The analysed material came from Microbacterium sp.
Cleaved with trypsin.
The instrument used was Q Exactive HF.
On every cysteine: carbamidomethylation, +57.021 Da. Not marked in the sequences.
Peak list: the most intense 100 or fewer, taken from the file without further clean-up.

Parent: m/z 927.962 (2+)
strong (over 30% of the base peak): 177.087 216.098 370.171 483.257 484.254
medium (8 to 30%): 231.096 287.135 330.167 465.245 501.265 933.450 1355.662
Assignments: 177.087: y_2 +SA; 216.098: b_2 +SQ; 287.135: b_3 +A; 501.265: b_5 +TL; 370.171: b_4-18; 483.257: b_5-18; 231.096: int TE; 330.167: int VTE
Peptide call: SQATLPSYFGPTVTEVSA
Confidence: 0.60